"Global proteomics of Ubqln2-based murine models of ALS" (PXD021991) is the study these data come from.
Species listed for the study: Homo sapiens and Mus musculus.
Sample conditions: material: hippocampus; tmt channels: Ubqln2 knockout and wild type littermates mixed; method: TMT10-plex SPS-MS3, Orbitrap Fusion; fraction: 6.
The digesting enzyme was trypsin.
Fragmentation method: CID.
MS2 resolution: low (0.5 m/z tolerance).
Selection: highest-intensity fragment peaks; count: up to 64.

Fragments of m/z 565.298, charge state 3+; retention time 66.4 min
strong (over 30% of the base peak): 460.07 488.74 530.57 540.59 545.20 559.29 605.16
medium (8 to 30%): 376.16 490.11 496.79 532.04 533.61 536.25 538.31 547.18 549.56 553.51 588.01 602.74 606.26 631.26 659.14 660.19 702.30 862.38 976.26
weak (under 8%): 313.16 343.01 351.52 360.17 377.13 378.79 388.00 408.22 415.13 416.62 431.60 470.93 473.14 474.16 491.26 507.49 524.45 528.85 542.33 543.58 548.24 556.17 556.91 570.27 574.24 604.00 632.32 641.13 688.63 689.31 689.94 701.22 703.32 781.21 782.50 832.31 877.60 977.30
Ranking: {"(+229.16)-GC(+57.02)AIAC(+57.02)GGLDNK(+229.16)": "99%"}
Mods: a TMT 6/10/11-plex tag on the N-terminus, carbamidomethylation on C2, carbamidomethylation on C6 and a TMT 6/10/11-plex tag on K12
Formula: C64[13C]8H122N18[15N]2O22S2
Intensity explained: 54%
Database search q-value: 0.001
Termini: one end was not made by the enzyme
Order taken from the database: G1-I4
Peaks accounted for: 376.16 [y1] | 377.13 [y1 isotope] | 416.62 [y6^2+] | 460.07 [b7^2+] | 488.74 [b8^2+] | 490.11 [y2 or a3] | 496.79 [y7^2+] | 532.04 [y8^2+] | 536.25 [b9-H2O^2+] | 545.20 [b9^2+] | 559.29 [parent-H2O^3+] | 602.74 [b10^2+] | 605.16 [y3] | 606.26 [y3 isotope] | 631.26 [b4] | 632.32 [b4 isotope] | 702.30 [b5] | 703.32 [b5 isotope] | 832.31 [y6] | 862.38 [b6] | 976.26 [b8] | 977.30 [b8 isotope]